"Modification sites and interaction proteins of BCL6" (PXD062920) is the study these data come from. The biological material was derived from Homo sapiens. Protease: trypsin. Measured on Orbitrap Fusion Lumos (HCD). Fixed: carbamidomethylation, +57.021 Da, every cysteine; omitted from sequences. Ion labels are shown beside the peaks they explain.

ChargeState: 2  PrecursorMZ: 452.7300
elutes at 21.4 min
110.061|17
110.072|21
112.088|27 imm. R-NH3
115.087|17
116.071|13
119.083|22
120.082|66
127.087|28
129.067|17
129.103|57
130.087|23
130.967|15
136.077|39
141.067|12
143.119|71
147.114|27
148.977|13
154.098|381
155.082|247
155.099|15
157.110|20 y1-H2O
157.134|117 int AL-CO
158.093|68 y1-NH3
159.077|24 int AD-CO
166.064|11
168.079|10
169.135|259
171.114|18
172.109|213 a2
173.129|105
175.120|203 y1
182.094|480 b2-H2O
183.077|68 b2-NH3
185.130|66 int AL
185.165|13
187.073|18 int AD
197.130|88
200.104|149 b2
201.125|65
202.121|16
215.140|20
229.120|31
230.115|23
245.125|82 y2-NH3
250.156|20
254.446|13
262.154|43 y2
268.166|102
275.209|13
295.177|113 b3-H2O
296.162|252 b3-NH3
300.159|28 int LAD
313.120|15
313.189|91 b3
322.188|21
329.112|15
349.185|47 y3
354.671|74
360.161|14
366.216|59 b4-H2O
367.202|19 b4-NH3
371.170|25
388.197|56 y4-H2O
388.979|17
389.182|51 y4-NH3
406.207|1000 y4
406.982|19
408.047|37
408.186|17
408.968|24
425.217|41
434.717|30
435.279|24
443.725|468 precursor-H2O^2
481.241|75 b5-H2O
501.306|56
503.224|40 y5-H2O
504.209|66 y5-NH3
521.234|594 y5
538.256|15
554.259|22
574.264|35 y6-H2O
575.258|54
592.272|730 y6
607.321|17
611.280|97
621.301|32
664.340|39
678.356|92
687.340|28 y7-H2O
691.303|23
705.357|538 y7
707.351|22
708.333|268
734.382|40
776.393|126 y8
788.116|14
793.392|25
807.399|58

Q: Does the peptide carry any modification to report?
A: None to report.

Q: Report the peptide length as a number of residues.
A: 9 residues.

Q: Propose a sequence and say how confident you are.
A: QALADGSSR - secure, 99%

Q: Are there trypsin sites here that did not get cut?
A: Count: 0.

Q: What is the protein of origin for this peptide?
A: Testis-expressed protein 10 (TEX10, Q9NXF1), residues 236 to 244.

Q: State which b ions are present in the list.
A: b2 and b3.

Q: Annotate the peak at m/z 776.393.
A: The peak at m/z 776.393 is y8: the last 8 residues (ALADGSSR), charge 1+.